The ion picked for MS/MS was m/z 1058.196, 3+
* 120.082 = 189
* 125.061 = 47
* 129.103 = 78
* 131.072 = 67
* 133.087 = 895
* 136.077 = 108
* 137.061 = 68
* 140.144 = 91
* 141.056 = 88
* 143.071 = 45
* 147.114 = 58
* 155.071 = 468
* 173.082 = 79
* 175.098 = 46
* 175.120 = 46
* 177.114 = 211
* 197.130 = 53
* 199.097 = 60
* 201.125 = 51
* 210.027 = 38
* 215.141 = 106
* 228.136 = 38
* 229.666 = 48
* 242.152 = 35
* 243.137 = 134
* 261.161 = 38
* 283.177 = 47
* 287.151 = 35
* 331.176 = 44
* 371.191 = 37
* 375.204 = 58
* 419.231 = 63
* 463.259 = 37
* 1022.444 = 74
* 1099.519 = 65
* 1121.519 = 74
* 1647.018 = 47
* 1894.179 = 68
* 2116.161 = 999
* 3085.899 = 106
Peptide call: ELIEQLFEDLSDTPNNHFTLEDIQALK
P(correct): 0.60
Neutral mass: 3171.566 Da
Peaks accounted for: Imm-F 120.082 | y1-H2O 129.103 | y1 147.114 | a2 215.141 | b2 243.137 | b9-H2O 1099.519

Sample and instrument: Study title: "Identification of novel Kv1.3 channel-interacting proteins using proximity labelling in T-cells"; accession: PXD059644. In terms of species, the sample is from Homo sapiens. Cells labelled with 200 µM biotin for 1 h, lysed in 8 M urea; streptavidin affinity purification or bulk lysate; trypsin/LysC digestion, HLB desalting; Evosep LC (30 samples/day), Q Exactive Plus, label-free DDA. Recorded for this sample: strain: Jurkat clone E6-1; material: cells; medium: RPMI-1640 with 10% FBS. Enzymatic digestion was performed using trypsin. Peaks come from MaxQuant's processed lists, in which most multiply charged fragments are given as 1+.